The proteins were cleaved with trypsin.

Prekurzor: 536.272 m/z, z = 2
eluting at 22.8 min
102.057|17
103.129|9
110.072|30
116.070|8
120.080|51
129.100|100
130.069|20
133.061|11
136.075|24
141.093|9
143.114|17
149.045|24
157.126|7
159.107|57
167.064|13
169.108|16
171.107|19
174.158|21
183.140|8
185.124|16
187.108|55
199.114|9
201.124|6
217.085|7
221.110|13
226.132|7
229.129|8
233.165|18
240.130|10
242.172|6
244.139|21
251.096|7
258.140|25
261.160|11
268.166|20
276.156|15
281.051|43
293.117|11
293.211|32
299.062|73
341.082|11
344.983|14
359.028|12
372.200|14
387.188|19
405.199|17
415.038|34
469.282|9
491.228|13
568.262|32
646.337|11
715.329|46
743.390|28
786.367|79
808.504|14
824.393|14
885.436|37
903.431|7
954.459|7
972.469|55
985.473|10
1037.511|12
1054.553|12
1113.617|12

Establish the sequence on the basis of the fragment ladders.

Converting the precursor at m/z 536.272 (2+) to neutral mass gives 1070.529 Da.

Start at 19.018 (water plus a proton) and follow the y series from the C-terminus:
y2 276.156: +257.138 = maybe E + K, or R + T; order not shown
y3 405.199: +129.043 = E
y4 568.262: +163.063 = Y
y5 715.329: +147.067 = F
y6 786.367: +71.038 = A
y7 885.436: +99.069 = V
y8 972.469: +87.033 = S
Spacing between the final y ion and MH+: 99.07 = V

Reading, N- to C-terminus: VSVAFYE[257.138 Da] (unresolved stretches are given as masses).

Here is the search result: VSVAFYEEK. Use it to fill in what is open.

EK weighs 257.138, for the gap of 257.138.
Its calculated mass is 1070.528 Da, and the precursor gives 1070.529.

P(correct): 99%
Peaks accounted for:
276.156,y2 +EK
405.199,y3 +E
568.262,y4 +Y
715.329,y5 +F
786.367,y6 +A
885.436,y7 +V
972.469,y8 +S
187.108,b2 +VS
387.188,y3-H2O
954.459,y8-H2O
268.166,b3-H2O
120.080,immonium F
136.075,immonium Y